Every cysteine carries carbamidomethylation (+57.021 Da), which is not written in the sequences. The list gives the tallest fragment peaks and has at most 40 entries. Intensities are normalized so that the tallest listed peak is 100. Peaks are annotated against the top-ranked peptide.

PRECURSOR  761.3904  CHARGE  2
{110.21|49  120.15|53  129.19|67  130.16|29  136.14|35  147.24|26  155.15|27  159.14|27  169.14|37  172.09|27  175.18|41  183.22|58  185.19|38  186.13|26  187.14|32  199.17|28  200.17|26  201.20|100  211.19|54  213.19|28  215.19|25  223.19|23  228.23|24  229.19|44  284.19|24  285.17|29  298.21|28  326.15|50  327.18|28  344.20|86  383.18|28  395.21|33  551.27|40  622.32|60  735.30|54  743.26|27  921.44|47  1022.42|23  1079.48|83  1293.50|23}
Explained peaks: 175.18 (y1); 395.21 (y3); 551.27 (y5); 622.32 (y6); 735.30 (y7); 921.44 (y8); 1022.42 (y9); 1079.48 (y10); 1293.50 (y12); 229.19 (b2); 344.20 (b3); 211.19 (b2-H2O); 326.15 (b3-H2O); 201.20 (a2); 136.14 (Imm-Y); 159.14 (Imm-W)
Proposed peptide: [+42.0106]-SVDVGTWIAGVGYR
Reliability: 65%
Measured neutral mass: 1520.766 Da

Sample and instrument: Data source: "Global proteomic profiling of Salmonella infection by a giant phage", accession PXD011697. The specimen is from Salmonella phage SPN3US. Cleavage enzyme: trypsin. Acquisition was done on Orbitrap Fusion Lumos. Fragment m/z values are accurate only to about 0.5.